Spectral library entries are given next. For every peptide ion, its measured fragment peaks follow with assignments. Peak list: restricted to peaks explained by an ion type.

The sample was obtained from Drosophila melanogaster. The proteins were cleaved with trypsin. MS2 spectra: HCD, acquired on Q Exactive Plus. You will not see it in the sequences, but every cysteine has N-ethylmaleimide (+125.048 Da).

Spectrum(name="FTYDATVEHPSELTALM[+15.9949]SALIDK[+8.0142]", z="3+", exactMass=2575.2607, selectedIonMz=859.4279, msms=[
    (1512.809,29.4,"y14"),
    (1215.106,17.6,"y22++"),
    (1164.582,100.0,"y21++"),
    (1132.584,24.4,"y21-CH4SO++"),
    (1086.604,14.9,"y10"),
    (1083.050,42.5,"y20++"),
    (1025.540,31.5,"y19++"),
    (990.020,33.0,"y18++"),
    (985.549,12.5,"y9"),
    (939.498,17.7,"y17++"),
    (914.516,22.1,"y8"),
    (853.431,17.4,"p-H2O+++"),
    (801.426,21.5,"y7"),
    (654.394,12.9,"y6"),
    (527.214,13.3,"b4"),
    (401.222,20.0,"y7++"),
    (394.176,14.0,"b3-H2O"),
    (270.155,13.2,"y2"),
    (249.124,67.4,"b2"),
    (231.114,17.6,"b2-H2O"),
    (221.129,81.8,"a2"),
    (215.140,12.8,"internal LT"),
    (197.129,13.0,"internal LT-H2O"),
    (185.128,11.8,"internal AL")
])
ID confidence: 0.99

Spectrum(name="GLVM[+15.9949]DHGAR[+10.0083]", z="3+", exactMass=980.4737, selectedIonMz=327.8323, msms=[
    (712.307,3.1,"y6"),
    (648.309,3.3,"y6-CH4SO"),
    (565.273,11.2,"y5"),
    (450.245,11.2,"y4"),
    (406.192,46.2,"y7++"),
    (397.186,2.8,"y7-H2O++"),
    (374.193,31.3,"y7-CH4SO++"),
    (356.657,25.0,"y6++"),
    (324.658,13.7,"y6-CH4SO++"),
    (313.186,7.6,"y3"),
    (283.139,4.0,"y5++"),
    (271.130,3.2,"y7+++"),
    (225.626,6.0,"y4++"),
    (185.127,3.8,"y1"),
    (171.113,11.3,"b2"),
    (143.118,69.5,"a2"),
    (86.097,100.0,"Imm-L/I"),
    (72.082,24.4,"Imm-V")
])
ID confidence: 0.98